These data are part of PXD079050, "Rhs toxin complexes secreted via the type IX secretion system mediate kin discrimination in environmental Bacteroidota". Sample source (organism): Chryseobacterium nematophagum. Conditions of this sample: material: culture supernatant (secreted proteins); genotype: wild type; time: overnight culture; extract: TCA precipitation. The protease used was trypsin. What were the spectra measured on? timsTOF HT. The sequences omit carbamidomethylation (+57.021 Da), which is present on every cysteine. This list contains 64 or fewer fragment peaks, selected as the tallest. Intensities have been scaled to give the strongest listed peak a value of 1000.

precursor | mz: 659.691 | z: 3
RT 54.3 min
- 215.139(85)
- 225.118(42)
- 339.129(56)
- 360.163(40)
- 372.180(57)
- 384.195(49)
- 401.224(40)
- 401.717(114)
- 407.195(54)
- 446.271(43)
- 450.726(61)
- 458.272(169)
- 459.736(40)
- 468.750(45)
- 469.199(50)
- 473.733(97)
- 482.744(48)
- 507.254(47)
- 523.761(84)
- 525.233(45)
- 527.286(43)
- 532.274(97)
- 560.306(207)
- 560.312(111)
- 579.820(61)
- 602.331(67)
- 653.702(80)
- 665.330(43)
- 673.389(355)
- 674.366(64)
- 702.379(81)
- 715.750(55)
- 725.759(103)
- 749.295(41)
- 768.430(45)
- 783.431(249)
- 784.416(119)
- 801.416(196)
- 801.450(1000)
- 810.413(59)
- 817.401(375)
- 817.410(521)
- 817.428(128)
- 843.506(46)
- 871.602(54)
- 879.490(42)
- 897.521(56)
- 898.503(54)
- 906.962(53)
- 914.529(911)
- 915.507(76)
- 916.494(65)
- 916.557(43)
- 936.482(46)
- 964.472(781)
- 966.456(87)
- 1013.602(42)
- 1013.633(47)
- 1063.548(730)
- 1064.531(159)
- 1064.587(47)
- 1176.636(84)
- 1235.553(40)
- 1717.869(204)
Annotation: 560.306 = y5; 673.389 = y6; 801.450 = y7; 401.224 = y7^2; 914.529 = y8; 1013.602 = y9; 702.379 = b7; 817.401 = b8; 964.472 = b9; 482.744 = b9^2; 1063.548 = b10; 532.274 = b10^2; 1176.636 = b11; 1717.869 = b16; 783.431 = y7-18; 784.416 = y7-17; 897.521 = y8-17; 473.733 = b9-18^2; 523.761 = b10-17^2; 579.820 = b11-18^2; 936.482 = a9; 653.702 = precursor-18^3
Top hit: KAVNTSTDFVIQLDNAIK
Chance of being right: 0.90
Alternative assignments: n/a
Mods: none; Intensity explained: 64%; Cleavages seen: 8 of 17; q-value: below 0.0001; Precursor neutral mass: 1976.051 Da; Order not fixed by the main ion series: K1-T7, D14-A16, I17-K18